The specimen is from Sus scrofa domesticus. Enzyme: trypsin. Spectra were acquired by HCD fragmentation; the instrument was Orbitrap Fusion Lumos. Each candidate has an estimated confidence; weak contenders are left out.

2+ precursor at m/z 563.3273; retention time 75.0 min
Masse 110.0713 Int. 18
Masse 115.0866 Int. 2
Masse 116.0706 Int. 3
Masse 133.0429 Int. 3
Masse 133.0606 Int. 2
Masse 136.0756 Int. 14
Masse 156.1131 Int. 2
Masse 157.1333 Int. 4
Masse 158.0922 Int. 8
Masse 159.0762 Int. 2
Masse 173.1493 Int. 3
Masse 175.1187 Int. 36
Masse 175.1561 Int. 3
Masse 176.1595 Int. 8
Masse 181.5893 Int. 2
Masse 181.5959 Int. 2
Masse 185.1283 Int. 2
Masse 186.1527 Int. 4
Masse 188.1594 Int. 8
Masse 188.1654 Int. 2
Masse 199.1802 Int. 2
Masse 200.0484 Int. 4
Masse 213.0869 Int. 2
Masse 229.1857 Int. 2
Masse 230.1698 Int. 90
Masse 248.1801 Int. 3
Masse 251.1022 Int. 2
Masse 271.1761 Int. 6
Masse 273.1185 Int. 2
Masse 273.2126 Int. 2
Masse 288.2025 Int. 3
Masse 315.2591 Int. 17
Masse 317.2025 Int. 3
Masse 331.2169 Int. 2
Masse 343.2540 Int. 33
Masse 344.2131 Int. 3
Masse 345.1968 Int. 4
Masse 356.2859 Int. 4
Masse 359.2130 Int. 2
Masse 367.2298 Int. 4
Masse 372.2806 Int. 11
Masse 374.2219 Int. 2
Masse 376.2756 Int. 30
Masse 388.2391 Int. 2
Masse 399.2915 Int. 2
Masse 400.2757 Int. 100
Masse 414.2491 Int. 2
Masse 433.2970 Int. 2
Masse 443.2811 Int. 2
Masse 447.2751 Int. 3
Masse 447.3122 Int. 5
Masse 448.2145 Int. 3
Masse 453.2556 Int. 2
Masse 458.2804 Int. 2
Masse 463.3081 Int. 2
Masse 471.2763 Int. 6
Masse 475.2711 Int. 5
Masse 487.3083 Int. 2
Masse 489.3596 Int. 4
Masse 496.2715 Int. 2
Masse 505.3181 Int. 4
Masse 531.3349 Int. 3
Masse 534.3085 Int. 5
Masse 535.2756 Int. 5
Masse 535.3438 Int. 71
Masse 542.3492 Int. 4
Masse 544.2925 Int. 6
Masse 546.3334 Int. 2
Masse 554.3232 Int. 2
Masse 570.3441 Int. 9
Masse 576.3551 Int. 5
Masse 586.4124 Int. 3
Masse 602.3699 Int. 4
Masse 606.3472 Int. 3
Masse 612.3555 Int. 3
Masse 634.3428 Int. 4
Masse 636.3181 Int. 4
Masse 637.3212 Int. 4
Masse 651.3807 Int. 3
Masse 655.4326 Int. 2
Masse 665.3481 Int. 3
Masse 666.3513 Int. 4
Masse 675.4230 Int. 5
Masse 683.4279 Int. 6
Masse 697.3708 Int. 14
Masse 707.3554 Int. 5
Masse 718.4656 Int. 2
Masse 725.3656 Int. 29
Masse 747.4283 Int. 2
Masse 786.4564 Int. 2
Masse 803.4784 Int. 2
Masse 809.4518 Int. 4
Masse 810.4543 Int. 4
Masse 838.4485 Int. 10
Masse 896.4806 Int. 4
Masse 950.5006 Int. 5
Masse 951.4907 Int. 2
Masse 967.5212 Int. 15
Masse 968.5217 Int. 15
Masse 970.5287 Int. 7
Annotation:
  175.12 y(1) +R
  288.20 y(2) +I
  651.38 y(5) +SYL
  809.45 y(7) +GT
  317.20 b(1) +[TMT6plex]-S
  374.22 b(2) +G
  475.27 b(3) +T
  725.37 b(5) +SY
  838.45 b(6) +L
  158.09 y(1)-17
  271.18 y(2)-17
  544.29 b(4)-18
  707.36 b(5)-18
  447.28 a(3)
  697.37 a(5)
  810.45 a(6)
  554.32 parent-18^2+
  136.08 imm Y
  230.17 cleaved tag
Call: [TMT6plex]-SGTSYLIR, probability 0.98
PTMs: a TMT 6/10/11-plex tag on the N-terminus
Elemental formula: C47[13C]4H85N12[15N]O15
Calculated mass: 1124.6393 Da
Precursor mass error: +0.7 ppm
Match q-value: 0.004